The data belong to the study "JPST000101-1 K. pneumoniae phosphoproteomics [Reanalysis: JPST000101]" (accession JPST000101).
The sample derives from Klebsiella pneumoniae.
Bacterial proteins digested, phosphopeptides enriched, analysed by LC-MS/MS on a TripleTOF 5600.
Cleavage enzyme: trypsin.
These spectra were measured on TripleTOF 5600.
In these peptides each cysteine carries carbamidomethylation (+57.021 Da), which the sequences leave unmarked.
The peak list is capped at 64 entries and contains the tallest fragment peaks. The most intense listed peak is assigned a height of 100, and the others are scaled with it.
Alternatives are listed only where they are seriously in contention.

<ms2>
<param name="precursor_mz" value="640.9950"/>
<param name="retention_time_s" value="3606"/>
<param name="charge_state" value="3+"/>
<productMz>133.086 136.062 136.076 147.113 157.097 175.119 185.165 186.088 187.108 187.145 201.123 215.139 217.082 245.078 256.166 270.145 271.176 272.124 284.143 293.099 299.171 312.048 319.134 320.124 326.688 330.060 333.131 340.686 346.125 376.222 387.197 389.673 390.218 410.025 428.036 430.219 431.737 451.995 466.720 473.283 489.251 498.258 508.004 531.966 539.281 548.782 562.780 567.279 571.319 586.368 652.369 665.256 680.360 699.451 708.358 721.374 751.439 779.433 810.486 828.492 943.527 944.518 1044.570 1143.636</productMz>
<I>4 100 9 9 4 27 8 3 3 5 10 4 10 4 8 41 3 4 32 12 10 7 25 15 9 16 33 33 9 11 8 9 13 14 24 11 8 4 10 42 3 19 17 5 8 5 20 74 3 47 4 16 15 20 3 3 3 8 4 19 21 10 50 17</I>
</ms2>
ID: S(ph)RGFHLVTDEILGQIR, probability 0.99
Mods: phosphorylation on S1
Elemental formula: C81H134N25O27P
Theoretical neutral mass: 1919.9619 Da
Error: +0.7 ppm
Intensity explained: 57%
Bonds covered: 9 of 15
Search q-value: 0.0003
Fragment ions:
* 175.119 = y1
* 186.088 = internal GQ
* 201.123 = internal VT
* 217.082 = internal TD
* 245.078 = internal DE
* 271.176 = y2-NH3
* 284.143 = b5-H3PO4++
* 299.171 = internal LGQ
* 333.131 = b5++
* 340.686 = b6-H3PO4++
* 346.125 = internal TDE
* 389.673 = b6++
* 390.218 = b7-H3PO4++
* 430.219 = b4-H3PO4
* 473.283 = y4
* 498.258 = b9-H3PO4++
* 562.780 = b10-H3PO4++
* 567.279 = b5-H3PO4
* 586.368 = y5
* 665.256 = b5
* 680.360 = b6-H3PO4
* 699.451 = y6
* 779.433 = b7-H3PO4
* 810.486 = y7-H2O
* 828.492 = y7
* 943.527 = y8
* 1044.570 = y9
* 1143.636 = y10